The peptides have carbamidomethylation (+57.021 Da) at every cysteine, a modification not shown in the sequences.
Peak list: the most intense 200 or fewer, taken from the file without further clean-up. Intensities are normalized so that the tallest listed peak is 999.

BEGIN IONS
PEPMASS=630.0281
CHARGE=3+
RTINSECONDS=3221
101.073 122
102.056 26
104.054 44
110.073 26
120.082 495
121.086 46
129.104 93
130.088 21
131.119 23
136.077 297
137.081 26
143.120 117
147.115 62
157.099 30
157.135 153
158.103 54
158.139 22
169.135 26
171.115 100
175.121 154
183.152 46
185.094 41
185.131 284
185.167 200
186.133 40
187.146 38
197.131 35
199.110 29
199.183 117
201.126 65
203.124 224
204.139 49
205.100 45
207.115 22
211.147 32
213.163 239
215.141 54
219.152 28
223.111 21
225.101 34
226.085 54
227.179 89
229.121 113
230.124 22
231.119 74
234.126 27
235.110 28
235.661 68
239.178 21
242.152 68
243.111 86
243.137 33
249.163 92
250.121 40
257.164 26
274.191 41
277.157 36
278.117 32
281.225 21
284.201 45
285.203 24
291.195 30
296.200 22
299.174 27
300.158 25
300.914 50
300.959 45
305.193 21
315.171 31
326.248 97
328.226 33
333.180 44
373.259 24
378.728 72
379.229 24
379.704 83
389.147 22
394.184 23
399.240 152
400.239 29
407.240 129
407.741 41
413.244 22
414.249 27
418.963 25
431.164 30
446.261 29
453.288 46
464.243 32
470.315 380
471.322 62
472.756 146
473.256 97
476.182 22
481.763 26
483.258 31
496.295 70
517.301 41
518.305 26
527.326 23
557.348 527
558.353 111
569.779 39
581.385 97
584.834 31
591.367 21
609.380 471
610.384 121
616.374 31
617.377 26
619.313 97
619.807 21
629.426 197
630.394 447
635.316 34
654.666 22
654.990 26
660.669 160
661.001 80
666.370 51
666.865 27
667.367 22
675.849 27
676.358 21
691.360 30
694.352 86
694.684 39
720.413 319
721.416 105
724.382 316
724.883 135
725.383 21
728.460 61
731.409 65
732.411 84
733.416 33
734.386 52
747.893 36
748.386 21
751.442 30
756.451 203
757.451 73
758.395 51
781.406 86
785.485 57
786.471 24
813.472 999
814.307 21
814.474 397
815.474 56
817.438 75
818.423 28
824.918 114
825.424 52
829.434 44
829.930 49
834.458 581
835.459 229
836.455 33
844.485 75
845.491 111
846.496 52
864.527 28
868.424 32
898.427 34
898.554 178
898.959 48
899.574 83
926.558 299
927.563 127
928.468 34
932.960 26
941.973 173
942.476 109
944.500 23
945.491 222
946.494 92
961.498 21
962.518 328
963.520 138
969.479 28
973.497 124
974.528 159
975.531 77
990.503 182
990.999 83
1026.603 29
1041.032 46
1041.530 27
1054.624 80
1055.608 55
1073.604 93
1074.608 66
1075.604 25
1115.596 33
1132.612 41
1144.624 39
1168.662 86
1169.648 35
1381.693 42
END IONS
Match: RLEPIFGIQNYSPVVR (99%)
Chemical formula: C87H138N24O23 | Calculated monoisotopic mass: 1887.0367 Da | Mass error: +13.7 ppm | Intensity explained: 53% | Cleavages seen: 13 of 15 | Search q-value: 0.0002 | Neutral mass: 1887.062 Da
Peak labels: Imm-Q 101.073 | Imm-E 102.056 | Imm-F 120.082 | Imm-F M+1 121.086 | Imm-Y 136.077 | Imm-Y M+1 137.081 | GI-CO internal 143.120 | SP-CO internal 157.099 | PV-CO internal 169.135 | GI internal 171.115 | y1 175.121 | PI-CO internal 183.152 | SP internal 185.094 | PV internal 197.131 | FG internal 205.100 | PI internal 211.147 | LE-CO internal 215.141 | y4^2 235.661 | IQ internal 242.152 | QN internal 243.111 | LE internal 243.137 | NY-CO internal 250.121 | y2-NH3 257.164 | y2 274.191 | NY internal 278.117 | PVV internal 296.200 | GIQ internal 299.174 | b5^2 305.193 | y3 373.259 | b6^2 378.728 | b6^2 M+1 379.229 | b3 399.240 | b7^2 407.240 | b7^2 M+1 407.741 | y4-NH3 453.288 | y4 470.315 | y4 M+1 471.322 | y8-H2O^2 472.756 | y8-H2O^2 M+1 473.256 | y8^2 481.763 | b4 496.295 | y5 557.348 | y5 M+1 558.353 | a5 581.385 | b10^2 584.834 | b5-H2O 591.367 | b5 609.380 | b5 M+1 610.384 | b11^2 666.370 | y6 720.413 | y6 M+1 721.416 | b6 756.451 | b6 M+1 757.451 | b7 813.472 | b7 M+1 814.474 | b7 M+2 815.474 | y7-NH3 817.438 | y7 834.458 | y7 M+1 835.459 | y7 M+2 836.455 | b8 926.558 | b8 M+1 927.563 | y8-H2O 944.500 | y8-NH3 945.491 | y8-NH3 M+1 946.494 | y8 962.518 | y8 M+1 963.520 | b9 1054.624 | y10-NH3 1115.596 | b10 1168.662
Probably mixed in: LAVELDVAIEGK [z=2] - y1 147.115 | b2 185.131 | y2 204.139 | b3 284.201 | y3 333.180 | b4 413.244 | y5 517.301 | y6 616.374 | y8 844.485

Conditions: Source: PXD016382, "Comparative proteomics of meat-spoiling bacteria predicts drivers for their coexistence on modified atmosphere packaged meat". Conditions of this sample: material: bacterial cells; medium: meat simulation medium; time: exponential growth phase. Digest: trypsin. MS/MS on Q Exactive HF-X, fragmentation by HCD.